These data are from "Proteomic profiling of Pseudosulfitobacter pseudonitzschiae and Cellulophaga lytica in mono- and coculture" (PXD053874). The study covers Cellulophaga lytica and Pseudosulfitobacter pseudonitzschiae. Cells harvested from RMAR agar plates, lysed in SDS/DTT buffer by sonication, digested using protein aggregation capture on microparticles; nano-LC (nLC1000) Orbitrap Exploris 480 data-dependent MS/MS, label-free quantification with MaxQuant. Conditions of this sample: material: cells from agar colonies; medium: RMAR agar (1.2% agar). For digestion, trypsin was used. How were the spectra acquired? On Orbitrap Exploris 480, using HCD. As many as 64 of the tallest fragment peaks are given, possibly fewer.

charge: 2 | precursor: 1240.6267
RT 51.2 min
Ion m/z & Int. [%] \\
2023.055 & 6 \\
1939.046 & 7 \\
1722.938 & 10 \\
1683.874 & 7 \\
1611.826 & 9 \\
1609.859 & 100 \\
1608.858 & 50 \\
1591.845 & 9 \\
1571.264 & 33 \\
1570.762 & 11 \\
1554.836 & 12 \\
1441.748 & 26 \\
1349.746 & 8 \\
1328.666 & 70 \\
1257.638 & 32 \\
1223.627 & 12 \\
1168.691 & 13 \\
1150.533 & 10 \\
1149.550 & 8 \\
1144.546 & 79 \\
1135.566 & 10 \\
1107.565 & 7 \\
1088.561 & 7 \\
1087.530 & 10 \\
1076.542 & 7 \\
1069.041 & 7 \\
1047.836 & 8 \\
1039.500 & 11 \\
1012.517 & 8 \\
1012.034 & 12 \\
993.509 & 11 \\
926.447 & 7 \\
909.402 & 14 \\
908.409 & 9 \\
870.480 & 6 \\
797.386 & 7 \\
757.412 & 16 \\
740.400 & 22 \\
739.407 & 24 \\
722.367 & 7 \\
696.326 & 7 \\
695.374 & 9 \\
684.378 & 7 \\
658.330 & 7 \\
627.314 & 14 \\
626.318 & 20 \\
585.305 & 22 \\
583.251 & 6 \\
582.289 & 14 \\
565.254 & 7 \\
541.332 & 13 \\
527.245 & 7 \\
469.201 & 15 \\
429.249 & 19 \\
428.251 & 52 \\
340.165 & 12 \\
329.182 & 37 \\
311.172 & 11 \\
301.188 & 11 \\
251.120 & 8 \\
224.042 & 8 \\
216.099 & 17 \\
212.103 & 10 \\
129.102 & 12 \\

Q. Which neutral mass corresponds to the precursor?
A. Neutral mass = 2 × (m/z − 1.00728) = 2479.239 Da.

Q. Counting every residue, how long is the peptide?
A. It has 23 residues.

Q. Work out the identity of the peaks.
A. 1144.546 [y11], 1328.666 [y13], 1257.638 [y12], 1441.748 [y14], 585.305 [y5], 469.201 [int(PNQE)], 582.289 [int(PNQEL)], 909.402 [b8-NH3], 1554.836 [y15], 1012.034 [y19^2], 129.102 [y1-H2O], 1223.627 [b11], 340.165 [int(PNQ)], 1039.500 [b9], 1087.530 [y10], 1135.566 [b10-NH3], 908.409 [b8-H2O], 695.374 [int(PNQELI)], 797.386 [b7], 684.378 [y6], 1683.874 [y16], 1069.041 [y20^2], 2023.055 [y19]

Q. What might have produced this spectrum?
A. ETINPNQELIAIGSANMVGSFFK (99%)
Probably mixed in: NTLVISEIPYGTNTSSLIDSILK (2+), giving 216.099 [b2], 329.182 [b3], 428.251 [b4], 541.332 [b5], 757.412 [b7], 1608.858 [y15]